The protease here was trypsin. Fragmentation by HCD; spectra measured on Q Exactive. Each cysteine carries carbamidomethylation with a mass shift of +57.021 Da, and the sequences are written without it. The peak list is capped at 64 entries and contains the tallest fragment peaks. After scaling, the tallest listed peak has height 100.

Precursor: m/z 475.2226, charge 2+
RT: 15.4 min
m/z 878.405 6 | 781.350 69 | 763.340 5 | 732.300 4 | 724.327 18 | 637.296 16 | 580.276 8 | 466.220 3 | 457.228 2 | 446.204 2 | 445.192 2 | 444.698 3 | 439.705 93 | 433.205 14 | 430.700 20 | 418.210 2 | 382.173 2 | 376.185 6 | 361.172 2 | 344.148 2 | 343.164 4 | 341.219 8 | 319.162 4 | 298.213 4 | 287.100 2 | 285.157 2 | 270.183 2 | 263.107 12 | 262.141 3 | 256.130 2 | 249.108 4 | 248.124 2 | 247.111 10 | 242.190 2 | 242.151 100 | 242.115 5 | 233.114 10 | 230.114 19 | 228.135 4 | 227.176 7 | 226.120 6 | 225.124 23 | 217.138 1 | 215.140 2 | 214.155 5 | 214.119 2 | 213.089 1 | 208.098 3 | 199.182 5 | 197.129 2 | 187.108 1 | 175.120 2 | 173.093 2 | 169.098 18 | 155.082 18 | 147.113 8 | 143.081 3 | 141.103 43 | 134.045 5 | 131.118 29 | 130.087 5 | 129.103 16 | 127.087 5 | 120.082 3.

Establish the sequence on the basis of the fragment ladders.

Precursor record: m/z 475.2226 | charge 2+ | neutral mass 948.431 Da.

y ions read from the C-terminal end; the starting point is water plus a proton (19.018):
y1 147.113: +128.095 = K
y2 262.141: +115.028 = D
y3 319.162: +57.021 = G
y4 376.185: +57.023 = G
y5 433.205: +57.020 = G
y6 580.276: +147.071 = F
y7 637.296: +57.020 = G
y8 724.327: +87.031 = S
y9 781.350: +57.023 = G
y10 878.405: +97.055 = P
What remains between the final y ion and the whole peptide (MH+)? 71.03 = A

b ions in order from the N-terminus, measured from a proton (1.007):
b2 169.098: +168.091 = tentatively A + P, order unknown
b3 226.120: +57.022 = G

For the matched peptide, APGSGFGGGDK, the calculated mass is 948.430 Da.

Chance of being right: 99%
Assigned peaks: {"120.08": "F immonium", "127.09": "PG-CO internal", "129.10": "y1-H2O", "130.09": "y1-NH3", "141.10": "a2", "147.11": "y1", "155.08": "PG internal", "169.10": "b2", "226.12": "b3", "242.12": "PGS internal", "262.14": "y2", "287.10": "GGGD internal", "319.16": "y3", "376.19": "y4", "382.17": "y9-H2O++", "430.70": "y10-H2O++", "433.21": "y5", "439.71": "y10++", "446.20": "PGSGF internal", "466.22": "p-H2O++", "580.28": "y6", "637.30": "y7", "724.33": "y8", "763.34": "y9-H2O", "781.35": "y9", "878.41": "y10"}